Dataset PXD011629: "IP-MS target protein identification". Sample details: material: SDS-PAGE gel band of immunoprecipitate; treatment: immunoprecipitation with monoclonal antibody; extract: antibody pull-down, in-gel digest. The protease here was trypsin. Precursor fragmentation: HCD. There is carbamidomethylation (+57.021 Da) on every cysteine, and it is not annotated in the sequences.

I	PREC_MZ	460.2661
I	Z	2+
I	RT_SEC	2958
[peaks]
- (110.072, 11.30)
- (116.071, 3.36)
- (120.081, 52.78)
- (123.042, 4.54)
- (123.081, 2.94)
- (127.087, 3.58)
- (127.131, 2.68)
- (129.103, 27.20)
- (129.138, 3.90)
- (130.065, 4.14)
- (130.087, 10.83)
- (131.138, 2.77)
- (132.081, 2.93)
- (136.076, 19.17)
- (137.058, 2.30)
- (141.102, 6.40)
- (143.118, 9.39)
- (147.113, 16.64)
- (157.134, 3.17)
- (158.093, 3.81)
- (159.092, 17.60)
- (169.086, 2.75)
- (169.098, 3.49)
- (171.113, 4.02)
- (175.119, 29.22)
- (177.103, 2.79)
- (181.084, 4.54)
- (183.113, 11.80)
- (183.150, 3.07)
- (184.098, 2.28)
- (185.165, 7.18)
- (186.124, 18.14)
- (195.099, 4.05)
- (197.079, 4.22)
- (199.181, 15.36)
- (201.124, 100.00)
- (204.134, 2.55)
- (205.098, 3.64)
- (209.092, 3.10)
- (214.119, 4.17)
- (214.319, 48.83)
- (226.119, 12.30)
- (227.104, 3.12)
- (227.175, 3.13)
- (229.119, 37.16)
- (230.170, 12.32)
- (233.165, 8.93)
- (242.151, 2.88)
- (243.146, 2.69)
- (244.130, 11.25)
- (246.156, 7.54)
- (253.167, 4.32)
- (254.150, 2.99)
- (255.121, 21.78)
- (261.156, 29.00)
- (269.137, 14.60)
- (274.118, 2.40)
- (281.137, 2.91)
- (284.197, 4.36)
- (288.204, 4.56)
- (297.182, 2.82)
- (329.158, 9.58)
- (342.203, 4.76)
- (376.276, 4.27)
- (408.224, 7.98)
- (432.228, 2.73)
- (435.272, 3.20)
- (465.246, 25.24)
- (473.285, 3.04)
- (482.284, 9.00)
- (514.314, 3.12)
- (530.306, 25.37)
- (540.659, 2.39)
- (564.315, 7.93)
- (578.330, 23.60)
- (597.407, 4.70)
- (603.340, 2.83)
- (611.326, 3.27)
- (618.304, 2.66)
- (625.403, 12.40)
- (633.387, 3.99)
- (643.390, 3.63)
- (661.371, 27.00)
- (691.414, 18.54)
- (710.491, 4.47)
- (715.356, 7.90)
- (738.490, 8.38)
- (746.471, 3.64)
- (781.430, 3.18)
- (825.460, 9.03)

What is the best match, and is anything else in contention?
DLLLGFNK (very high)

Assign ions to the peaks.
147.113 -> y1 +K, 261.156 -> y2 +N, 408.224 -> y3 +F, 465.246 -> y4 +G, 578.330 -> y5 +L, 691.414 -> y6 +L, 229.119 -> b2 +DL, 342.203 -> b3 +L, 129.103 -> y1-H2O, 130.087 -> y1-NH3, 243.146 -> y2-H2O, 244.130 -> y2-NH3, 201.124 -> a2, 284.197 -> int. LLG, 432.228 -> int. LGFN, 120.081 -> Imm-F

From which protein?
Integral membrane protein 2A (ITM2A, O43736, Homo sapiens), residues 231 to 238.

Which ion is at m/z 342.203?
The identity of the m/z 342.203 peak is b3: the first 3 residues (DLL), charge 1+.

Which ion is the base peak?
What appears at m/z 201.124 is a2, namely the first 2 residues (DL), charge 1+, minus CO.

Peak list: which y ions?
y1, y2, y3, y4, y5 and y6.